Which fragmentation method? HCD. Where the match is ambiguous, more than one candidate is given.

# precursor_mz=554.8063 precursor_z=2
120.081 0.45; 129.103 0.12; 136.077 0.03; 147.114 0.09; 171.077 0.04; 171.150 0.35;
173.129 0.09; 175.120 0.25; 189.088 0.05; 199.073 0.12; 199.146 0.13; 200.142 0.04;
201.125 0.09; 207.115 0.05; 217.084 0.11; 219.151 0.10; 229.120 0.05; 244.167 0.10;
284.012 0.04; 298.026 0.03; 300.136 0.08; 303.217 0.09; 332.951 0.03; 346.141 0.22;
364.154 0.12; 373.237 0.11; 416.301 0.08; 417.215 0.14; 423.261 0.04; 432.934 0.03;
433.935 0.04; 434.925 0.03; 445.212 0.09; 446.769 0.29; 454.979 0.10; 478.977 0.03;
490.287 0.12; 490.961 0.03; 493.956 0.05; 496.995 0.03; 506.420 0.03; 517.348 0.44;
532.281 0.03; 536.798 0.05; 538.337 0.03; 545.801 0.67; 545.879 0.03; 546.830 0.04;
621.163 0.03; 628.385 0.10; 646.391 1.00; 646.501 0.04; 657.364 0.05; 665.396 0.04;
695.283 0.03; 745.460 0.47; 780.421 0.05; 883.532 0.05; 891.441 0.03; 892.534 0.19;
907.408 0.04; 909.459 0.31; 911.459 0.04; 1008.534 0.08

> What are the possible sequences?
ESFVETLKR (very strong, 99%)

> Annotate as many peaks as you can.
120.081 = immonium F | 175.120 = y1 | 189.088 = a2 | 199.073 = b2-18 | 201.125 = VE-28 internal | 217.084 = b2 | 229.120 = VE internal | 303.217 = y2 | 346.141 = b3-18 | 364.154 = b3 | 373.237 = y6(2+) | 416.301 = y3 | 445.212 = b4-18 | 446.769 = y7(2+) | 490.287 = y8(2+) | 517.348 = y4 | 545.801 = parent-18(2+) | 628.385 = y5-18 | 646.391 = y5 | 745.460 = y6 | 892.534 = y7

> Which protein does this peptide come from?
Translation initiation factor eIF2B subunit beta (EIF2B2, P49770), residues 16 to 24.

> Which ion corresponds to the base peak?
m/z 646.391, ion y5, the last 5 residues (ETLKR), charge 1+.